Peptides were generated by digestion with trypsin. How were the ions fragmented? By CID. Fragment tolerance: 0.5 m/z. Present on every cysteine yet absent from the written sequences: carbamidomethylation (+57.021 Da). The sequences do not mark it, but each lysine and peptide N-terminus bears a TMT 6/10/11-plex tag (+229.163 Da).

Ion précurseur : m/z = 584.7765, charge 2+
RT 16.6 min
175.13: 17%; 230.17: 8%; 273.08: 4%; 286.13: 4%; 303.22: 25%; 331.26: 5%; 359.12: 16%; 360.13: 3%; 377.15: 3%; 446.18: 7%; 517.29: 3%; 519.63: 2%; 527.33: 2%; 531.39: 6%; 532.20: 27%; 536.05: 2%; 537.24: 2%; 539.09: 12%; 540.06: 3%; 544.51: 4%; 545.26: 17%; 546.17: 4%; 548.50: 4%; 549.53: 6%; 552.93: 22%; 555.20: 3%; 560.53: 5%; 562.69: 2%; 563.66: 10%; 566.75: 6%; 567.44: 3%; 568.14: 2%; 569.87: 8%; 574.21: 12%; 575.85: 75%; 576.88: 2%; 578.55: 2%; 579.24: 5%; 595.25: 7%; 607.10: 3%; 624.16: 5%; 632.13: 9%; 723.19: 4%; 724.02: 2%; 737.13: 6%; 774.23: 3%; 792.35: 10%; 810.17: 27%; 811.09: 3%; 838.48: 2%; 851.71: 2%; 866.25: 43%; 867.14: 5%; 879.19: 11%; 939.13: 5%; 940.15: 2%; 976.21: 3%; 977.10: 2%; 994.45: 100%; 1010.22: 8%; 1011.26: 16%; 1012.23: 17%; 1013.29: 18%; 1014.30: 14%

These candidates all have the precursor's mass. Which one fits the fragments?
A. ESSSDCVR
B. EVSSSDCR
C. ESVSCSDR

Choose C, ESVSCSDR. Ion matches (b and y): 7 for A, 8 for B and 13 for C.

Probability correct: 99%
Fragment ions: 175.13 (y1), 273.08 (y2-NH3), 331.26 (a1), 359.12 (b1), 377.15 (y3), 446.18 (b2), 517.29 (a3), 527.33 (b3-H2O), 537.24 (y4), 545.26 (b3), 546.17 (b3 M+1), 575.85 (p-H2O 2+), 607.10 (y5-NH3), 624.16 (y5), 632.13 (b4), 723.19 (y6), 724.02 (y6 M+1), 774.23 (b5-H2O), 792.35 (b5), 810.17 (y7), 811.09 (y7 M+1), 879.19 (b6), 994.45 (b7)